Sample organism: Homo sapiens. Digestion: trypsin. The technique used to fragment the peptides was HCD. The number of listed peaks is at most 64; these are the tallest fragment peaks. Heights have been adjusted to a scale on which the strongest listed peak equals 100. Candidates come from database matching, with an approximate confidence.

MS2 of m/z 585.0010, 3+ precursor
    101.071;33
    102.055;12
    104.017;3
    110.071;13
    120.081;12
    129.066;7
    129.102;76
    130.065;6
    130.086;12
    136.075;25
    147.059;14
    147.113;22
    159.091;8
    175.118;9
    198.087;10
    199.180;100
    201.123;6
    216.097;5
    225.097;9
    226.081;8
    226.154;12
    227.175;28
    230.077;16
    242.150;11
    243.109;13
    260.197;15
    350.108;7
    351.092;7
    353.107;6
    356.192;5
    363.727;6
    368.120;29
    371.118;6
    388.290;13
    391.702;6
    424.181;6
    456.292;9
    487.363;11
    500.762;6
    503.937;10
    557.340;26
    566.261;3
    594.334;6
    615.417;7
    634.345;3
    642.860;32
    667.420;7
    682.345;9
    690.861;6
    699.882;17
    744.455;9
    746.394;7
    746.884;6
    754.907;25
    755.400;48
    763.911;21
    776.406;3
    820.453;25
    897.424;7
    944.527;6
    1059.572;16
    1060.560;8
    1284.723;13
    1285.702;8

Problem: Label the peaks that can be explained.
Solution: 199.180 -> a2, 129.102 -> y1-H2O, 755.400 -> y13-NH3++, 101.071 -> Imm-Q, 642.860 -> y11++, 227.175 -> b2, 754.907 -> y13-H2O++, 820.453 -> y14++, 147.113 -> y1, 763.911 -> y13++, 699.882 -> y12++, 1059.572 -> y9, 260.197 -> y2, 243.109 -> int(QN), 388.290 -> y3, 1284.723 -> y11, 130.086 -> y1-NH3, 102.055 -> Imm-E, 226.154 -> int(PK), 242.150 -> int(LQ), 487.363 -> y4, 744.455 -> y6, 615.417 -> y5, 363.727 -> y6-H2O++, 594.334 -> y10++, 356.192 -> int(LQN), 634.345 -> y11-NH3++

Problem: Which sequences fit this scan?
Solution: LLQNPKDAEEQVKLK
Reliability: very high, 99%